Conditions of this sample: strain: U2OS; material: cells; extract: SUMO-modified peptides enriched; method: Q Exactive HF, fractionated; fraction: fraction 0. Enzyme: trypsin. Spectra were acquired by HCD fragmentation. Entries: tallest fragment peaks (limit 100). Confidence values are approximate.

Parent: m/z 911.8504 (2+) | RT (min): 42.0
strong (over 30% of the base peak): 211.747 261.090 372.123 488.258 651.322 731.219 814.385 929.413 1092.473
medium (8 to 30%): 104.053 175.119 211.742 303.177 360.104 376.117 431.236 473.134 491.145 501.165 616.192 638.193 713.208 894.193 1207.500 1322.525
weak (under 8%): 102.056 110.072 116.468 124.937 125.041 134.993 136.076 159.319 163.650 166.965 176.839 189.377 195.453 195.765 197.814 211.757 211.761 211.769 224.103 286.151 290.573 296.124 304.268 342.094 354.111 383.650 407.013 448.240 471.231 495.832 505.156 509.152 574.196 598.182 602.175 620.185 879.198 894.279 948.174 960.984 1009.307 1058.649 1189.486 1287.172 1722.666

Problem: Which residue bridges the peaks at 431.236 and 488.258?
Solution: Observed 57.022, residue mass 57.021, matched to glycine (G).

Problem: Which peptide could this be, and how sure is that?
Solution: [-17.0265]-QEMEDDYDYYGQQR
How sure: very high, 99%

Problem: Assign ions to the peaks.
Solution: 102.056 immonium E, 104.053 immonium M, 136.076 immonium Y, 175.119 y1, 261.090 internal-EM, 286.151 y2-NH3, 303.177 y2, 342.094 internal-EDD-H2O, 354.111 b3-H2O, 360.104 internal-EDD, 372.123 b3, 376.117 internal-MED, 431.236 y3, 471.231 y4-NH3, 488.258 y4, 491.145 internal-MEDD, 501.165 b4, 505.156 internal-EMED, 509.152 internal-DDYD, 598.182 b5-H2O, 616.192 b5, 651.322 y5, 713.208 b6-H2O, 731.219 b6, 814.385 y6, 894.279 b7, 929.413 y7, 1009.307 b8, 1092.473 y8, 1189.486 y9-H2O, 1207.500 y9, 1322.525 y10

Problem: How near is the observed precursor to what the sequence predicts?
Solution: The theoretical m/z is 911.8467, which gives an error of +4.1 ppm.

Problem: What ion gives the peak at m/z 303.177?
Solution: The m/z 303.177 peak is y2, meaning the last 2 residues (QR), charge 1+.

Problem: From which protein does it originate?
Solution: Zinc finger and BTB domain-containing protein 20 (ZBTB20, Q9HC78), residues 331 to 344.

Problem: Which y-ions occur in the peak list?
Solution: y1, y2, y3, y4, y5, y6, y7, y8, y9 and y10.